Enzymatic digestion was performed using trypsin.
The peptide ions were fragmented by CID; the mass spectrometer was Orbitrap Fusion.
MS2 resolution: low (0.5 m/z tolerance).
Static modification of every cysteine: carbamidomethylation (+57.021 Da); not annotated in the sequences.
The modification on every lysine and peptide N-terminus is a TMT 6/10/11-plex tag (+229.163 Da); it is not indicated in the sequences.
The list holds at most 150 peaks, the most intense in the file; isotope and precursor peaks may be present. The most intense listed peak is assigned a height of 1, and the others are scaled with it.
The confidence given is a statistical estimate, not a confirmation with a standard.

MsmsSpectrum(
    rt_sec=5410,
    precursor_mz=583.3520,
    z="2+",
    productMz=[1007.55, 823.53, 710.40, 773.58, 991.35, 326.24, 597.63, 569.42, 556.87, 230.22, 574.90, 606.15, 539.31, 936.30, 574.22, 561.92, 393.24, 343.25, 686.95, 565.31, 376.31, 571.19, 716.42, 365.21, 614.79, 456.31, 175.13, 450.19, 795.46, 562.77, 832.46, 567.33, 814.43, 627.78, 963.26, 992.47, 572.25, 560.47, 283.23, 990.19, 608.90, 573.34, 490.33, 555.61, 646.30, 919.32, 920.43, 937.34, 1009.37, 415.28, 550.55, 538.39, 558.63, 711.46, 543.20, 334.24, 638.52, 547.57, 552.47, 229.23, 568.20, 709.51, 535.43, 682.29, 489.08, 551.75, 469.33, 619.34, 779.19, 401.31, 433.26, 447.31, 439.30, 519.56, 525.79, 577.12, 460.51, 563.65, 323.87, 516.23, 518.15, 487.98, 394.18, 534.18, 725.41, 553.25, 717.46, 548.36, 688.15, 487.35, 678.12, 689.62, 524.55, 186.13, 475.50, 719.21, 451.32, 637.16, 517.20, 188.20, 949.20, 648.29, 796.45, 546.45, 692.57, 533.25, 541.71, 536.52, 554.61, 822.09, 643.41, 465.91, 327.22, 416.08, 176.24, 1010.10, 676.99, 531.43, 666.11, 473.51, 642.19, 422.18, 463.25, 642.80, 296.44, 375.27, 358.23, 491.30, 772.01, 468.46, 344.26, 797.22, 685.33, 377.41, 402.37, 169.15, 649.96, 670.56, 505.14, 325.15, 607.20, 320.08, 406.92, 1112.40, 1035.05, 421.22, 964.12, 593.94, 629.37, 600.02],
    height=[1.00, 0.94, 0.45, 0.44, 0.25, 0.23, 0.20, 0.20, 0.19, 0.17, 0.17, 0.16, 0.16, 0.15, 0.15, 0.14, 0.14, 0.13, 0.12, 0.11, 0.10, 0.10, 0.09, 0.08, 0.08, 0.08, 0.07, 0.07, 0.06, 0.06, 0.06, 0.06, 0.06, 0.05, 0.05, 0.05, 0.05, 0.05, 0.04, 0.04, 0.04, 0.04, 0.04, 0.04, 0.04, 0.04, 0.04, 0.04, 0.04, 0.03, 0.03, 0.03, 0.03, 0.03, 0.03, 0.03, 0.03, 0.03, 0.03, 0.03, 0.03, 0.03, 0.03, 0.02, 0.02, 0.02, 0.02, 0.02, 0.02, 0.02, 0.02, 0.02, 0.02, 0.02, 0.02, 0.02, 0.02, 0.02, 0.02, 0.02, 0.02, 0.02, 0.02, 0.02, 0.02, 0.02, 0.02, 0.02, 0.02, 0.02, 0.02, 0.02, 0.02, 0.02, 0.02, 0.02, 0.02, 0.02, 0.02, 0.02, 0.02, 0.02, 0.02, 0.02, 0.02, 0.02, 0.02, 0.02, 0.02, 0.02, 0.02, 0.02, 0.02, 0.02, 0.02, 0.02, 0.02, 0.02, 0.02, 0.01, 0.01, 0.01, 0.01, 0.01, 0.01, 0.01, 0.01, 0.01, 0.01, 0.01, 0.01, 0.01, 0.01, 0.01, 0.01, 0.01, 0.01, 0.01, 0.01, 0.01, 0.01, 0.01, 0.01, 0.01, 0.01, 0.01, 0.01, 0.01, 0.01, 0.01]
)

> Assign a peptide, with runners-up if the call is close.
YGFLLPAR
Est. probability: 99%
Competing matches: none in contention

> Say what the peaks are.
175.13 [y1], 326.24 [y3-NH3], 343.25 [y3], 365.21 [a1], 393.24 [b1], 394.18 [b1 isotope], 439.30 [y4-NH3], 450.19 [b2], 451.32 [b2 isotope], 456.31 [y4], 552.47 [y5-NH3], 569.42 [y5], 574.22 [precursor-H2O 2+], 710.40 [b4], 711.46 [b4 isotope], 716.42 [y6], 717.46 [y6 isotope], 773.58 [y7], 823.53 [b5]

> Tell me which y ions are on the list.
y1, y3, y4, y5, y6 and y7.

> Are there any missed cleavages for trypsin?
The peptide contains none.

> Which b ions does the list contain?
b1, b2, b4 and b5.